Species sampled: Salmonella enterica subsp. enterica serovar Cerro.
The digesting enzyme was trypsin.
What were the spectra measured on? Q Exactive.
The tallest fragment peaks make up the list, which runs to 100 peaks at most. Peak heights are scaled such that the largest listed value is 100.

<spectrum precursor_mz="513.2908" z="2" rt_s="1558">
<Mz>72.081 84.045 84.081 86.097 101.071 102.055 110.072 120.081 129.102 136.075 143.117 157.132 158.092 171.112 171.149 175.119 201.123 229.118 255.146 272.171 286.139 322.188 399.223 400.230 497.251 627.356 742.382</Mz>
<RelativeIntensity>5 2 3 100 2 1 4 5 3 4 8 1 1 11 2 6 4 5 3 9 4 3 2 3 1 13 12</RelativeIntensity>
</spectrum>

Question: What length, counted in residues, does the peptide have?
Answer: The peptide is 9 residues long.

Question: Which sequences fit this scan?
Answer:
#1 LGIDLNQPR (99%)

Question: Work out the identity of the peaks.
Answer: 175.119 [y1+ +R]; 272.171 [y2+ +P]; 400.230 [y3+ +Q]; 627.356 [y5+ +LN]; 742.382 [y6+ +D]; 171.112 [b2+ +LG]; 399.223 [b4+ +ID]; 158.092 [y1-NH3+]; 255.146 [y2-NH3+]; 497.251 [y4-NH3+]; 143.117 [a2+]; 201.123 [int ID-CO]; 229.118 [int ID]; 286.139 [int GID]; 84.045 [Q-NH3 immonium]; 86.097 [L/I immonium]; 101.071 [Q immonium]